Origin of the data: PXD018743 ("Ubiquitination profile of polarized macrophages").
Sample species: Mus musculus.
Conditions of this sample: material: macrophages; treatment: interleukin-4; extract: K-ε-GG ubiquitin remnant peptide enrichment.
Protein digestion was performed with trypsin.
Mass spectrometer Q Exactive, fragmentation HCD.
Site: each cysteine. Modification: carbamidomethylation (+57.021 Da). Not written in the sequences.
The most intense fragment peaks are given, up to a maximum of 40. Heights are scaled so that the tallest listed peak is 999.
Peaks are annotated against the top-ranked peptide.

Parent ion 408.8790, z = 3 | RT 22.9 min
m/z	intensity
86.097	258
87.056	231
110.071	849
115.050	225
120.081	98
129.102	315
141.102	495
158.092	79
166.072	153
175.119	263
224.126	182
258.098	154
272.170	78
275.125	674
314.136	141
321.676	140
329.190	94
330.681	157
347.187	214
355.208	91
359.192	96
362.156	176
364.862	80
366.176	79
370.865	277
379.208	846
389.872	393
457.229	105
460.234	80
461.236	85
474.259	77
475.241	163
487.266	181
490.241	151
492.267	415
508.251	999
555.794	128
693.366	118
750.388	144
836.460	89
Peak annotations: 86.097 is immonium L/I | 110.071 is immonium H | 120.081 is immonium F | 158.092 is y1-NH3 | 175.119 is y1 | 275.125 is b2 | 359.192 is b5^2+ | 362.156 is b3 | 379.208 is y3 | 457.229 is b4-H2O | 475.241 is b4 | 490.241 is y4-H2O | 508.251 is y4 | 750.388 is y5
Ranked matches: {"HHSLK(gg)EGFR": "99%"}
Share of listed intensity explained: 51% | Bond coverage: 6 of 8 | Taxon: Mus musculus | Residues whose order the peaks leave open: G7-F8